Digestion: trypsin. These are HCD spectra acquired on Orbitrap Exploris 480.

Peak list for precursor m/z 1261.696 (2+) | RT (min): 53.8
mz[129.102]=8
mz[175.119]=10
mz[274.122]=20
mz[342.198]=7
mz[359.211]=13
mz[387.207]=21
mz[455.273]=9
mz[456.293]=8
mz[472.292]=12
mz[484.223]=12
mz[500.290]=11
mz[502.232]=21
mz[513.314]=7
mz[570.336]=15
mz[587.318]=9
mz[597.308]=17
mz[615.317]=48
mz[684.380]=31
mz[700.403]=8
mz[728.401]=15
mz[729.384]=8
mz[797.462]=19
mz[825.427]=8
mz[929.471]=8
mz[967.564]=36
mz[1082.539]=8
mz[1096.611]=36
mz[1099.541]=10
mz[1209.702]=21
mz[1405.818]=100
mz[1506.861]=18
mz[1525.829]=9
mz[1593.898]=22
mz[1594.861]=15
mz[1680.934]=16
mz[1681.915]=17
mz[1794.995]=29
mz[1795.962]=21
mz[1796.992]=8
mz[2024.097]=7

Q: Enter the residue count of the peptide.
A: The peptide is 25 residues long.

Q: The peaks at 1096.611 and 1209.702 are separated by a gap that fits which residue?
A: The spacing of 113.091 matches leucine or isoleucine (L/I), whose residue mass is 113.084.

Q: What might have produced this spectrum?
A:
1. LGCLLDINSSTPVIEGLINGGPLAR [probable, 90%]

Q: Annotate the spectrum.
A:
175.119 → y1+
274.122 → b3+
359.211 → a4+
387.207 → b4+
456.293 → y4+
472.292 → a5+
500.290 → b5+
513.314 → y5+
570.336 → y6+
587.318 → a6+
597.308 → b6-H2O+
615.317 → b6+
684.380 → y7+
700.403 → a7+
728.401 → b7+
797.462 → y8+
929.471 → b9+
967.564 → y10+
1096.611 → y11+
1099.541 → b11-H2O+
1209.702 → y12+
1405.818 → y14+
1506.861 → y15+
1593.898 → y16+
1680.934 → y17+

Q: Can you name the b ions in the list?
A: b3, b4, b5, b6, b7 and b9.

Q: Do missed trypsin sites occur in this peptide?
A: No.

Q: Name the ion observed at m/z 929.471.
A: m/z 929.471 is identified as b9+, representing the first 9 residues (LGCLLDINS), charge 1+.

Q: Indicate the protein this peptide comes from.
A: PDZ/DHR/GLGF domain protein (Amuc_0461, B2UNI7), residues 208 to 232.